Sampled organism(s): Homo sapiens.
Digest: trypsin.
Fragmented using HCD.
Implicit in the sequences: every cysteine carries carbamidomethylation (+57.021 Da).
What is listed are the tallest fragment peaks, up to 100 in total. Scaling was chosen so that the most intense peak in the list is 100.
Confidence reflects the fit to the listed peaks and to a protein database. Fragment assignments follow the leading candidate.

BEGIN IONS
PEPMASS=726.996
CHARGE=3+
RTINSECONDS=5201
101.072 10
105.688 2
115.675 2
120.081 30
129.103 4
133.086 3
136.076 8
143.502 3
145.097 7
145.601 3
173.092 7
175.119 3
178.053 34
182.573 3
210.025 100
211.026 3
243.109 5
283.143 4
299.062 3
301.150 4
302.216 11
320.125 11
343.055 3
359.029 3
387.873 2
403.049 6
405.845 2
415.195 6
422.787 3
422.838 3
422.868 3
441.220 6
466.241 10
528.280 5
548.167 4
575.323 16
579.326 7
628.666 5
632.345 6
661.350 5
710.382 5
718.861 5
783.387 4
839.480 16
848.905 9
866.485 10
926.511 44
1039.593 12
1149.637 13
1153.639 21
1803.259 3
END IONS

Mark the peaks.
101.072,imm Q
120.081,imm F
136.076,imm Y
175.119,y1+
320.125,b3+
441.220,y3+
575.323,y10++
661.350,y12++
718.861,y13++
783.387,y14++
848.905,y15++
866.485,y7+
1149.637,y10+

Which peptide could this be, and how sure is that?
DGFYMEDGDPSVAQLLHER
Conf.: very strong
Apparently also in the isolation window: TAQNLSIFLGSFR (2+), giving b2+ 173.092, b3+ 301.150, b4+ 415.195, y4+ 466.241, b5+ 528.280, y5+ 579.326, y7+ 839.480, y8+ 926.511, y9+ 1039.593, y10+ 1153.639